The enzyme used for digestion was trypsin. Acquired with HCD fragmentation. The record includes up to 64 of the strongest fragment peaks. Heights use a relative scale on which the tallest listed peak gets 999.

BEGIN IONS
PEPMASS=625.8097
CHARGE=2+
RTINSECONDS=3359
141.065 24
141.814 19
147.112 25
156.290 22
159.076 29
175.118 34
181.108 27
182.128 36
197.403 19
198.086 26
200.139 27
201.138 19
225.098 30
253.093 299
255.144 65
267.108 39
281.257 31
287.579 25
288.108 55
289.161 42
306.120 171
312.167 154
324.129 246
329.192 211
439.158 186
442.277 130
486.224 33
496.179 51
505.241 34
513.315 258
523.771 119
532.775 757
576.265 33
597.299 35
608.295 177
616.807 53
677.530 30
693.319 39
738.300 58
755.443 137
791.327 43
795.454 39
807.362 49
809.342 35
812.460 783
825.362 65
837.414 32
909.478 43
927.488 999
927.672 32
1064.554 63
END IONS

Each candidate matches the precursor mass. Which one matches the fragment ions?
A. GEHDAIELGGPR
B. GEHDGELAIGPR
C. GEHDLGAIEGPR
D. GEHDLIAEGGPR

Chosen: B (GEHDGELAIGPR). Matched b and y ions: 9 for A, 15 for B, 9 for C and 9 for D.

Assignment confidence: near certain, 99%
Peaks accounted for: a2 (159.076); y1 (175.118); HD-CO internal (225.098); HD internal (253.093); y2-NH3 (255.144); EH internal (267.108); b3-H2O (306.120); y3-NH3 (312.167); b3 (324.129); y3 (329.192); b4 (439.158); y4 (442.277); b5 (496.179); y5 (513.315); y10-H2O++ (523.771); y10++ (532.775); y11++ (597.299); precursor-H2O++ (616.807); b7 (738.300); y7 (755.443); b8-H2O (791.327); b8 (809.342); y8 (812.460); y9-H2O (909.478); y9 (927.488); y10 (1064.554)